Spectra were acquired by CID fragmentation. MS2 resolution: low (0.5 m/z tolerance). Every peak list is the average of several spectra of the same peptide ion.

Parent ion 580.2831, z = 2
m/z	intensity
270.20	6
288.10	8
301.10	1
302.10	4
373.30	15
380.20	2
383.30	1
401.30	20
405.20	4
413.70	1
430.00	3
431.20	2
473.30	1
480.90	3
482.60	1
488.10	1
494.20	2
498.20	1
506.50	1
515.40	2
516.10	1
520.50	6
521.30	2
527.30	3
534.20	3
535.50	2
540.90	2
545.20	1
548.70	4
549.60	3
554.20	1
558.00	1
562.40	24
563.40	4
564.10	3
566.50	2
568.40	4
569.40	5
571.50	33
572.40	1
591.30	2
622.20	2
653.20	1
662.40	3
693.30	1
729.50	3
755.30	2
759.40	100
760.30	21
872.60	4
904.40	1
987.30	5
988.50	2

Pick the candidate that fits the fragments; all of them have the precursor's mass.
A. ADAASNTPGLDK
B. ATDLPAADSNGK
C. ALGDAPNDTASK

Candidate B, ATDLPAADSNGK.

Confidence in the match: 99%
Peaks accounted for:
* 759.40 = y(8)
* 571.50 = precursor-H2O++
* 760.30 = y(8) isotope
* 401.30 = b(4)
* 373.30 = a(4)
* 288.10 = b(3)
* 520.50 = y(5)
* 270.20 = b(3)-H2O
* 569.40 = b(6)
* 872.60 = y(9)
* 405.20 = y(4)
* 662.40 = y(7)
* 591.30 = y(6)
* 755.30 = b(8)